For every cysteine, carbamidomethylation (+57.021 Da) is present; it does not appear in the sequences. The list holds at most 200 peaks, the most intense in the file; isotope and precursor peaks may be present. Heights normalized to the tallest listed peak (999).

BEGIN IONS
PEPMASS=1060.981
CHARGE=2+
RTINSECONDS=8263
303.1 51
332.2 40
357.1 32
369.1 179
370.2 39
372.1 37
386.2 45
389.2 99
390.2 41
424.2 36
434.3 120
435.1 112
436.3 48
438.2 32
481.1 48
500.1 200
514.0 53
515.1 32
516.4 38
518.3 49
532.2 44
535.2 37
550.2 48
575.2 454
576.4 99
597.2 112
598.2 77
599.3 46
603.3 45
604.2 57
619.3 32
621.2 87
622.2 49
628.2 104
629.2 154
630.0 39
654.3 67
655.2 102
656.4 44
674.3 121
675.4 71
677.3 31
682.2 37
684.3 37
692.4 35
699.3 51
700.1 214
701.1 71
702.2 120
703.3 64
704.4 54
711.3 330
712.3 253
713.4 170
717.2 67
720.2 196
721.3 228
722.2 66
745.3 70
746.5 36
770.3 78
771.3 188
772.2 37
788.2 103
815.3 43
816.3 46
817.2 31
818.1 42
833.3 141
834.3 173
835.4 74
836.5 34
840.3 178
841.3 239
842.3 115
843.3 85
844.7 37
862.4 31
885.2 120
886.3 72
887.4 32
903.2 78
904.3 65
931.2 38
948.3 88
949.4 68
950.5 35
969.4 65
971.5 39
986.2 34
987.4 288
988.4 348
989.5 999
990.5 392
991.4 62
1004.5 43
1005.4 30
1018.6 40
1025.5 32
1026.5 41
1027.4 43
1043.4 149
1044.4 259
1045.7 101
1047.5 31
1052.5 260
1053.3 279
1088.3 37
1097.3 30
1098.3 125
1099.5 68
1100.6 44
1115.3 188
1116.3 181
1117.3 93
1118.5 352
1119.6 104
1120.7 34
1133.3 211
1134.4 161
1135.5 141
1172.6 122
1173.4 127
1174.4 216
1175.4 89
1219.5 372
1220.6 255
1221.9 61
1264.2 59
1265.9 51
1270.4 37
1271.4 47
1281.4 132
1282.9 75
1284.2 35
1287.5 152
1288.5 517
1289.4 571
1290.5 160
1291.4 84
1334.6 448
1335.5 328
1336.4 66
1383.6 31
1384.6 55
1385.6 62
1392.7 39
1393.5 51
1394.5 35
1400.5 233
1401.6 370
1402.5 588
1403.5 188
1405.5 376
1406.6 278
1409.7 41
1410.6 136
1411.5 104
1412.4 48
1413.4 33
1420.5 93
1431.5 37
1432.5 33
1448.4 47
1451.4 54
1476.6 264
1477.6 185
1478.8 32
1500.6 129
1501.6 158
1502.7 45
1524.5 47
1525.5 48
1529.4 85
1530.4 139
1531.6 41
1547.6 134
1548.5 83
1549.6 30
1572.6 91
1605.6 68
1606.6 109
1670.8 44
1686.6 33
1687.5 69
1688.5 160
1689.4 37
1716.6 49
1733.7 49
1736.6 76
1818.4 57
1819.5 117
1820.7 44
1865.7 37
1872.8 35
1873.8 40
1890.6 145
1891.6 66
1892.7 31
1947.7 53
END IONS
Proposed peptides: {"[Gln->pyro-Glu]-QQEM[Oxidation]EAADTEPFAVWLEK": 0.99}
Modified residues: cyclisation to pyroglutamate on the N-terminus and oxidation on M4 | Elemental formula: C94H137N21O33S | Monoisotopic mass: 2119.9408 Da | Backbone bonds with an ion: 11 of 17 | Neutral mass: 2119.947 Da | Order not fixed by the main ion series: Q1-E3, M4-E5, P11-F12, L16-K18
Matched peaks: [(389.2, "y3"), (575.2, "y4"), (674.3, "y5"), (745.3, "y6"), (989.5, "y8"), (1118.5, "y9"), (1219.5, "y10"), (1334.6, "y11"), (1405.5, "y12"), (1476.6, "y13"), (369.1, "b3"), (372.1, "y3-NH3"), (971.5, "y8-H2O"), (770.3, "b7-NH3"), (885.2, "b8-NH3"), (986.2, "b9-NH3"), (1115.3, "b10-NH3"), (1529.4, "b14-NH3"), (370.2, "b3 isotope"), (576.4, "y4 isotope"), (746.5, "y6 isotope"), (886.3, "b8-NH3 isotope"), (990.5, "y8 isotope"), (1119.6, "y9 isotope"), (1220.6, "y10 isotope"), (1335.5, "y11 isotope"), (1406.6, "y12 isotope"), (1477.6, "y13 isotope")]

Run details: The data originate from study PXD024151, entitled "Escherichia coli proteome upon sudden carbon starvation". Organism: Escherichia coli. Sample conditions: material: cells. The digestion used trypsin. The peptide ions were fragmented by CID; the mass spectrometer was LTQ Orbitrap Elite. MS2 resolution: low (0.5 m/z tolerance).